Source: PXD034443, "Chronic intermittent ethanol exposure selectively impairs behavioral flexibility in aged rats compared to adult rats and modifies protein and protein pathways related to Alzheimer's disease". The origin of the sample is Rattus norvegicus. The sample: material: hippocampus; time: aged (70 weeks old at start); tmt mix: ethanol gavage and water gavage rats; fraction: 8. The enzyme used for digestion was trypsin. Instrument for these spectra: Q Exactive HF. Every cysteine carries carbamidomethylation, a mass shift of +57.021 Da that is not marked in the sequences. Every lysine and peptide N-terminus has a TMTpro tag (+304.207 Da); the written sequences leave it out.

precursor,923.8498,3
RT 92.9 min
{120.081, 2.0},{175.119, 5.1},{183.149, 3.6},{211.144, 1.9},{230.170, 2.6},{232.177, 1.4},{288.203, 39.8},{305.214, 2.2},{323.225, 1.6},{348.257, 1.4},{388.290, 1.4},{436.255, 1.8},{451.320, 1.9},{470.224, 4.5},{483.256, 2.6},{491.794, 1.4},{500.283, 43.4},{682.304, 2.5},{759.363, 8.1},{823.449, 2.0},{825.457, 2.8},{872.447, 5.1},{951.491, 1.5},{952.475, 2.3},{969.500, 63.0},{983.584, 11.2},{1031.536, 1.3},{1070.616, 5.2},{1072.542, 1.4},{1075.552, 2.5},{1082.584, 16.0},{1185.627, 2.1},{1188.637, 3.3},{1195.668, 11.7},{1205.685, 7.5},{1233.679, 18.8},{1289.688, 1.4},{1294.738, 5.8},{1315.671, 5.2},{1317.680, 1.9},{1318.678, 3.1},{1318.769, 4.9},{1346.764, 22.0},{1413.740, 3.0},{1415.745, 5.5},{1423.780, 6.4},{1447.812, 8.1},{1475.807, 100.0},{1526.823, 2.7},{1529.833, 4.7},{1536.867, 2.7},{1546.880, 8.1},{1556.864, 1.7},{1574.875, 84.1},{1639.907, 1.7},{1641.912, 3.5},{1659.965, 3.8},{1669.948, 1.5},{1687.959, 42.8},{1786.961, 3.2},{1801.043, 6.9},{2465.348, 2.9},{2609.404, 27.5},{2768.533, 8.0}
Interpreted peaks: 175.119 y1, 288.203 y2, 500.283 y4, 759.363 y7, 872.447 y8, 969.500 y9, 1082.584 y10, 1195.668 y11, 1294.738 y12, 1423.780 y13, 1536.867 y14, 1786.961 y16, 951.491 y17^2+, 436.255 b1, 983.584 b3, 1070.616 b4, 1233.679 b5, 1346.764 b6, 1475.807 b7, 1574.875 b8, 1687.959 b9, 1801.043 b10, 483.256 y4-NH3, 952.475 y9-NH3, 1556.864 b8-H2O, 1669.948 b9-H2O, 1205.685 a5, 1318.769 a6, 1447.812 a7, 1546.880 a8, 1659.965 a9, 183.149 int. LP-CO, 211.144 int. LP, 470.224 int. PLGSD, 305.214 cleaved tag
Sequence: MKDSYIEVLLPLGSDPDLR (firm)
Formula: C112[13C]14H207N25[15N]4O37S | Calculated mass: 2768.5279 Da | Explained intensity: 84% | Organism: Rattus norvegicus | Order taken from the database: G13-D15, P16-D17